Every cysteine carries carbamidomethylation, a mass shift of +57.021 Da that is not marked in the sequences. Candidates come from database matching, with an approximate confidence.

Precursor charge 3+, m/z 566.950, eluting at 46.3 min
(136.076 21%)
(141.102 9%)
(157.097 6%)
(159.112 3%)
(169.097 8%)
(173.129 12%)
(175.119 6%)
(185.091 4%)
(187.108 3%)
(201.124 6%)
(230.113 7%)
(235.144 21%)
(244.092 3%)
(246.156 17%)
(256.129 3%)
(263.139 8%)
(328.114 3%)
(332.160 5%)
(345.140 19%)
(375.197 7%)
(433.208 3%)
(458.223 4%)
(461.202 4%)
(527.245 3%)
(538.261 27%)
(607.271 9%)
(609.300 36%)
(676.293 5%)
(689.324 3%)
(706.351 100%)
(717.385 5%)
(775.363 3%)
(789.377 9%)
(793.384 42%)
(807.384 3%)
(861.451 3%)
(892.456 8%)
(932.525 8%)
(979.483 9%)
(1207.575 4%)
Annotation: 175.119 [y1]; 246.156 [y2]; 375.197 [y3]; 538.261 [y4]; 609.300 [y5]; 706.351 [y6]; 793.384 [y7]; 892.456 [y8]; 979.483 [y9]; 263.139 [b2]; 607.271 [b5]; 807.384 [b7]; 689.324 [y6-17]; 789.377 [b7-18]; 235.144 [a2]; 141.102 [internal PA-28]; 157.097 [internal SP-28]; 159.112 [internal SV-28]; 169.097 [internal PA]; 173.129 [internal VT-28]; 185.091 [internal SP]; 187.108 [internal SV]; 201.124 [internal VT]; 230.113 [internal TQ]; 244.092 [internal QD]; 256.129 [internal SPA]; 332.160 [internal PAY]; 345.140 [internal TQD]; 458.223 [internal TQDL]; 461.202 [internal PAYE]; 136.076 [Y immonium]
Peptide candidates:
1. YVTQDLSVSPAYEAR | very high
PTMs: none
Elemental formula: C75H115N19O26
Calculated monoisotopic mass: 1697.8261 Da
Backbone bonds with an ion: 11 of 14
From protein: 1,4-alpha-glucan-branching enzyme (SMACR_04163, A0A8S8ZS78)
Neutral mass: 1697.828 Da
Residues whose order the peaks leave open: Y1-V2, T3-D5

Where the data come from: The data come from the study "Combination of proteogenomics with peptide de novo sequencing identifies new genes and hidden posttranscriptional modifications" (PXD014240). Species of origin: Sordaria macrospora. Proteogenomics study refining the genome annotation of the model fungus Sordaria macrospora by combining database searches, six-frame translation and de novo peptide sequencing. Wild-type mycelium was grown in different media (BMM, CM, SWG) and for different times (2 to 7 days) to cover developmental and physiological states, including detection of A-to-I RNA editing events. Conditions of this sample: strain: R19027 (wild type); genotype: wild type; genome: PRJNA391581; material: mycelium; time: 7 days; medium: BMM liquid medium; method: trypsin digestion, pH 8. The peptides come from proteins digested with trypsin.